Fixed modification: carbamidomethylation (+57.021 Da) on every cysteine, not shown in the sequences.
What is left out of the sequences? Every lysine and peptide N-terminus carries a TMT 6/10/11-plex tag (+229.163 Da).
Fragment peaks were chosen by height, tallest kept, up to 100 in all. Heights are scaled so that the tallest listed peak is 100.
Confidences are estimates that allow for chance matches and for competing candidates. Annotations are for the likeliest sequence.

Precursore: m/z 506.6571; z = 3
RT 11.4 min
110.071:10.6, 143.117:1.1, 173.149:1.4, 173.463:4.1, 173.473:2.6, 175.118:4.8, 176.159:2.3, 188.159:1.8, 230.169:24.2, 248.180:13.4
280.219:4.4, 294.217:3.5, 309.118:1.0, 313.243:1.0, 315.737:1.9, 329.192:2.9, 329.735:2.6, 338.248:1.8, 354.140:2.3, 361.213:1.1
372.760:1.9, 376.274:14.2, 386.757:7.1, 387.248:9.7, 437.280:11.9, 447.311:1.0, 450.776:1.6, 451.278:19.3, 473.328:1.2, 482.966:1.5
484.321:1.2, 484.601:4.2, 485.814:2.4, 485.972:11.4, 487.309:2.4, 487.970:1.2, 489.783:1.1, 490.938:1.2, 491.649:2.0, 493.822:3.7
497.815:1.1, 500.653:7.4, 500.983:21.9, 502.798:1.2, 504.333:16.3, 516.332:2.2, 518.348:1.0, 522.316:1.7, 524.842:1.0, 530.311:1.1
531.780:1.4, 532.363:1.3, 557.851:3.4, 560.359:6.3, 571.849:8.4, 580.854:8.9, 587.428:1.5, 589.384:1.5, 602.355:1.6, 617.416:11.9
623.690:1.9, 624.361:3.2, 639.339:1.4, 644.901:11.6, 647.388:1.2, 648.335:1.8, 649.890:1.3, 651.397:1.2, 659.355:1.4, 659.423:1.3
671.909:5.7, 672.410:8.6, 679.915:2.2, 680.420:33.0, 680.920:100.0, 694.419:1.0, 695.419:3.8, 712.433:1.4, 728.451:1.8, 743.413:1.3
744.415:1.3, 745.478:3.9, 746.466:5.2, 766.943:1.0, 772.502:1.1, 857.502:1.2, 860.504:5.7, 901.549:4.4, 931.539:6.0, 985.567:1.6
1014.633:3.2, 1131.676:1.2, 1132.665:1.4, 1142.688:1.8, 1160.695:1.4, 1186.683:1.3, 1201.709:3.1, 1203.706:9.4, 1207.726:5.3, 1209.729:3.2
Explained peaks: y(1) +K (376.27), y(2) +Q (504.33), y(3) +L (617.42), y(4) +E (746.47), y(5) +N (860.50), y(6) +A (931.54), b(1) +K (587.43), b(1)^2 (294.22), b(2)^2 +A (329.74), b(3) +N (772.50), b(3)^2 (386.76), b(4) +E (901.55), b(4)^2 (451.28), b(5) +L (1014.63), b(6) +Q (1142.69), b(6)^2 (571.85), y(2)-17 (487.31), y(4)-18 (728.45), precursor-18^3 (500.65), precursor-17^3 (500.98), whole tag (230.17)
Suggested sequence: KANELQK
ID confidence: high
Modifications: only the fixed ones | Matched intensity: 32% | Cleavages seen: 6 of 6 | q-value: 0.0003 | Protein's organism: Chaetomium thermophilum | Precursor neutral mass: 1516.949 Da | Residues whose order the peaks leave open: none

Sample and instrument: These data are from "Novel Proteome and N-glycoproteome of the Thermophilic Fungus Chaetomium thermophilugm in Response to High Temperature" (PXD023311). Sample organism: Thermochaetoides thermophila. The sample was digested using trypsin. Fragment spectra were generated by HCD and measured on Q Exactive Plus.